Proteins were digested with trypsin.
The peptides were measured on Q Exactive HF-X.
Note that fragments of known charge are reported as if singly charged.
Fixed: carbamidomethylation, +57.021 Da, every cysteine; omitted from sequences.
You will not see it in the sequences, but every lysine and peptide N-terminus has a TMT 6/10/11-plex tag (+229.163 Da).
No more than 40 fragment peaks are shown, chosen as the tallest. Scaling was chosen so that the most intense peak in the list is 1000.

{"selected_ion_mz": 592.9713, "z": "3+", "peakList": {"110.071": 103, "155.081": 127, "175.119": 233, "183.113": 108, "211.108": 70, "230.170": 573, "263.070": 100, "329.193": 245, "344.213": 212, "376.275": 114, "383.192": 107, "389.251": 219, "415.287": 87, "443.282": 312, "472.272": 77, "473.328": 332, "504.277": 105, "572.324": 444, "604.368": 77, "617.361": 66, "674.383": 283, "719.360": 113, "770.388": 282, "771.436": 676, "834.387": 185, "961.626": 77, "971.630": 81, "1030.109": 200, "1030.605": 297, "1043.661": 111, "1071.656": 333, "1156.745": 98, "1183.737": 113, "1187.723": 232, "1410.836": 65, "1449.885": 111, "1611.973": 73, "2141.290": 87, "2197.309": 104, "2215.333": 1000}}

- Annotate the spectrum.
  175.119 is y1, 230.170 is whole tag, 344.213 is b1, 383.192 is int PGID, 389.251 is y3, 415.287 is a2, 443.282 is b2, 504.277 is y4, 572.324 is b3, 617.361 is y5, 674.383 is y6, 719.360 is b4, 770.388 is b5-CH4SO, 771.436 is y7, 834.387 is b5

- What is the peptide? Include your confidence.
  NVEM[Oxidation]DATPGIDLTR
Est. probability: 99%
Competing matches: none in contention

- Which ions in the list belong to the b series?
  b1, b2, b3, b4 and b5.

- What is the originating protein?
  Keratin, type I cytoskeletal 13 (KRT13, P13646), residues 259 to 272.

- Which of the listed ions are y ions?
  y1, y3, y4, y5, y6 and y7.

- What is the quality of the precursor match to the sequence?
  The mass error is -0.3 ppm, as the calculated m/z is 592.9715.